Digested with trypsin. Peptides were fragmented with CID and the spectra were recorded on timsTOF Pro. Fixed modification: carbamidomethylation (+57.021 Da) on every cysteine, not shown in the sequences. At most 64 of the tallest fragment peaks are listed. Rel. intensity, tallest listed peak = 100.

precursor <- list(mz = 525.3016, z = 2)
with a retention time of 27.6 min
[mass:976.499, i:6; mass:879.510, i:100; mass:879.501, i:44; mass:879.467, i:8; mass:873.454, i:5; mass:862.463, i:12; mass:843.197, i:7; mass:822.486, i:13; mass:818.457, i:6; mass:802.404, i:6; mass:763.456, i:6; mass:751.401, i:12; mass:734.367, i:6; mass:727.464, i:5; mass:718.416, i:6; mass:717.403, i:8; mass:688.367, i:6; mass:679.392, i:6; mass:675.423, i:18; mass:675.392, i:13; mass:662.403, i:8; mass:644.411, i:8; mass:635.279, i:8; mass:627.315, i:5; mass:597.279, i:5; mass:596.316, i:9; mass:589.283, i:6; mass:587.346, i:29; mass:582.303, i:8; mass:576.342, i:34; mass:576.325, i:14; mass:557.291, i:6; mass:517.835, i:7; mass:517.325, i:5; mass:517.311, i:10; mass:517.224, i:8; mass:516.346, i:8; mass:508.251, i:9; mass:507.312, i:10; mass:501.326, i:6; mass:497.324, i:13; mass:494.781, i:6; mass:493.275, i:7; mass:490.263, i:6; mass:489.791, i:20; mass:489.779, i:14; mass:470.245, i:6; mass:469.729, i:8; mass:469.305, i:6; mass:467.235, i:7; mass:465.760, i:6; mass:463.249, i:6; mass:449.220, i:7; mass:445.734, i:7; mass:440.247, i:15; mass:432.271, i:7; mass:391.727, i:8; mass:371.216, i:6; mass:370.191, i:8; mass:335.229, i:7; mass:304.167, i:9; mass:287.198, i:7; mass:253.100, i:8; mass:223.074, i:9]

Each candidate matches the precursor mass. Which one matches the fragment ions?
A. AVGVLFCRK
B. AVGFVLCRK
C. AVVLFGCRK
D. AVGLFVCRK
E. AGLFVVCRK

Selected: B, AVGFVLCRK. Compare the matched b and y ions: 5 for A, 7 for B, 5 for C, 5 for D and 3 for E.

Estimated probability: 98%
Matched peaks:
y7++: 440.247
y3: 463.249
y8++: 489.779
y4: 576.325
b6: 587.346
y5: 675.392
y7-NH3: 862.463
y7: 879.501